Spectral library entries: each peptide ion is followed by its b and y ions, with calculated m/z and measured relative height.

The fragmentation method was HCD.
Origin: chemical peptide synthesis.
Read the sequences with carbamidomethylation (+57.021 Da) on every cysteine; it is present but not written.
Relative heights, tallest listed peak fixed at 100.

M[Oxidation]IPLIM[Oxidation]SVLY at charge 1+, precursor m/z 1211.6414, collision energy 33
261.127 = 30 b2
358.180 = 13 b3
471.264 = 100 b4
584.348 = 21 b5
731.383 = 7 b6
818.415 = 4 b7
917.483 = 9 b8
951.522 = 14 y8

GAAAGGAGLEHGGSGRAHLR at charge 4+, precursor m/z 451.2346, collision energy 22
129.066 = 8 b2
175.119 = 1 y1
200.103 = 14 b3
271.140 = 5 b4
328.162 = 1 b5
349.857 = 1 y10+++
385.183 = 1 b6
392.871 = 1 y11+++
427.241 = 1 y8++
430.566 = 1 y12+++
449.573 = 5 y13+++
455.752 = 2 y9++
473.252 = 5 y14+++
492.259 = 16 y15+++
511.266 = 100 y16+++
524.281 = 4 y10++
534.945 = 52 y17+++
558.624 = 32 y18+++
588.803 = 5 y11++
645.345 = 1 y12++
673.855 = 6 y13++
709.374 = 1 y14++
737.885 = 1 y15++
766.395 = 4 y16++

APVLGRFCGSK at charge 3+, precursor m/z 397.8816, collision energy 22
147.113 = 2 y1
169.097 = 13 b2
234.145 = 1 y2
268.166 = 5 b3
291.166 = 1 y3
377.687 = 1 y6++
381.250 = 2 b4
406.198 = 21 y7++
451.197 = 1 y4
462.740 = 62 y8++
512.274 = 100 y9++
523.266 = 1 b10++
560.800 = 54 y10++
598.265 = 1 y5
811.388 = 2 y7
924.472 = 1 y8

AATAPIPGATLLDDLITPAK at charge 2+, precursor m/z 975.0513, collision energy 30
143.081 = 6 b2
147.113 = 10 y1
244.129 = 19 b3
315.166 = 17 b4
315.203 = 19 y3
412.219 = 27 b5
416.250 = 13 y4
525.303 = 15 b6
712.903 = 87 y14++
985.556 = 8 y9
1424.800 = 100 y14
1634.936 = 27 y16

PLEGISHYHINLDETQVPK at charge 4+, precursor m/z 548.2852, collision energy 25
147.113 = 14 y1
211.144 = 14 b2
244.166 = 47 y2
286.674 = 9 y5++
340.187 = 4 b3
343.234 = 11 y3
397.208 = 7 b4
421.216 = 53 b11+++
449.227 = 5 b8++
458.910 = 16 b12+++
471.293 = 7 y4
486.253 = 4 y12+++
497.253 = 100 b13+++
517.756 = 25 b9++
522.272 = 20 y9++
540.267 = 33 b14+++
572.340 = 25 y5
573.949 = 7 b15+++
574.298 = 21 b10++
597.324 = 7 b6
616.636 = 9 b16+++
617.651 = 5 y16+++
631.320 = 56 b11++
660.666 = 17 y17+++
687.862 = 9 b12++
698.360 = 27 y18+++
701.383 = 39 y6
728.875 = 12 y12++
745.375 = 21 b13++
809.897 = 15 b14++
816.410 = 34 y7
929.494 = 10 y8

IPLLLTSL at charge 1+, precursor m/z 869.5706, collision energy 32
132.102 = 1 y1
211.144 = 52 b2
219.134 = 4 y2
320.182 = 5 y3
324.228 = 100 b3
433.266 = 1 y4
437.312 = 50 b4
546.350 = 1 y5
550.396 = 7 b5
651.444 = 1 b6
738.476 = 1 b7
756.487 = 1 y7

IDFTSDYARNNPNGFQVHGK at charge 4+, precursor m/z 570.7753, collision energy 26
147.113 = 5 y1
204.134 = 14 y2
229.118 = 100 b2
341.193 = 11 y3
376.187 = 8 b3
386.709 = 6 y7++
440.262 = 8 y4
477.234 = 4 b4
492.257 = 51 y9++
534.603 = 5 y14+++
535.251 = 10 b9++
549.278 = 9 y10++
564.266 = 2 b5
568.320 = 12 y5
572.945 = 2 y15+++
601.956 = 26 y16+++
635.638 = 48 y17+++
649.294 = 9 b11++
684.661 = 100 y18+++
711.996 = 13 b19+++
715.389 = 9 y6
719.869 = 27 y13++
723.003 = 58 y19+++
772.410 = 25 y7
783.353 = 4 b14++
801.400 = 19 y14++
858.914 = 22 y15++
886.453 = 6 y8
902.430 = 68 y16++
952.954 = 44 y17++
983.506 = 8 y9

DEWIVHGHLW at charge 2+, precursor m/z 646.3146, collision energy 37
205.097 = 49 y1
245.077 = 62 b2
318.181 = 31 y2
325.164 = 8 y5++
374.698 = 5 y6++
431.156 = 100 b3
455.240 = 34 y3
487.728 = 6 b8++
512.262 = 39 y4
524.280 = 3 y8++
643.309 = 8 b5
649.320 = 66 y5
748.389 = 54 y6
780.367 = 10 b6
837.389 = 20 b7
861.473 = 32 y7
974.448 = 23 b8
1047.552 = 10 y8

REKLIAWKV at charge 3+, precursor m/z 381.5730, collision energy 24
118.086 = 29 y1
246.181 = 40 y2
252.152 = 2 y4++
264.169 = 51 b4++
286.151 = 6 b2
308.694 = 21 y5++
320.711 = 41 b5++
356.229 = 5 b6++
365.237 = 4 y6++
414.246 = 69 b3
432.261 = 30 y3
449.269 = 14 b7++
503.298 = 100 y4
513.316 = 35 b8++
527.330 = 56 b4
616.382 = 43 y5
640.414 = 10 b5
711.451 = 14 b6
729.466 = 4 y6
897.531 = 25 b7

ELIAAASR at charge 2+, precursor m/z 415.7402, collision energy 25
175.119 = 3 y1
202.616 = 1 y4++
238.135 = 2 y5++
243.134 = 29 b2
262.151 = 6 y2
294.677 = 10 y6++
333.188 = 25 y3
351.219 = 1 y7++
356.218 = 4 b3
404.225 = 53 y4
427.255 = 1 b4
475.262 = 100 y5
498.292 = 1 b5
569.329 = 1 b6
588.346 = 43 y6
701.430 = 1 y7

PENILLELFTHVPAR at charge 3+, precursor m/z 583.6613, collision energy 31
175.119 = 15 y1
227.103 = 77 b2
290.172 = 19 y5++
340.696 = 20 y6++
341.146 = 77 b3
343.209 = 91 y3
414.230 = 15 y7++
442.277 = 53 y4
454.230 = 46 b4
470.772 = 35 y8++
535.293 = 26 y9++
567.314 = 20 b5
579.336 = 57 y5
591.835 = 60 y10++
648.377 = 100 y11++
654.353 = 12 b11++
680.384 = 74 y6
680.398 = 74 b6
703.888 = 7 b12++
704.919 = 28 y12++
761.941 = 95 y13++
809.440 = 34 b7
826.462 = 54 y14++
827.452 = 83 y7
922.524 = 14 b8
940.536 = 24 y8
1069.579 = 36 y9
1069.593 = 36 b9
1182.663 = 24 y10
1295.747 = 12 y11

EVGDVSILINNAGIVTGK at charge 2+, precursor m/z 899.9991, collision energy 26
147.113 = 4 y1
204.134 = 16 y2
229.118 = 9 b2
286.140 = 3 b3
305.182 = 34 y3
401.167 = 30 b4
404.250 = 34 y4
500.235 = 18 b5
517.334 = 4 y5
574.356 = 16 y6
587.267 = 8 b6
645.393 = 10 y7
650.385 = 1 y13++
700.351 = 10 b7
759.436 = 16 y8
813.435 = 15 b8
873.479 = 72 y9
926.519 = 4 b9
986.563 = 78 y10
1099.647 = 100 y11
1212.731 = 24 y12
1225.642 = 3 b12
1299.763 = 70 y13
1395.748 = 2 b14
1398.832 = 11 y14
1513.858 = 2 y15
1570.880 = 6 y16

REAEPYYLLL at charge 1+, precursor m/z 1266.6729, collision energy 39
245.186 = 8 y2
286.151 = 28 b2
357.188 = 24 b3
486.231 = 100 b4
746.347 = 8 b6
909.410 = 13 b7
1022.494 = 15 b8
1135.578 = 10 b9

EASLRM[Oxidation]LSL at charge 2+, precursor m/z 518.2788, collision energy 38
132.102 = 100 y1
201.087 = 30 b2
219.134 = 94 y2
288.119 = 8 b3
557.304 = 24 b5
635.354 = 23 y5
704.340 = 34 b6
748.439 = 7 y6
817.424 = 16 b7
835.471 = 50 y7
904.456 = 11 b8
906.508 = 8 y8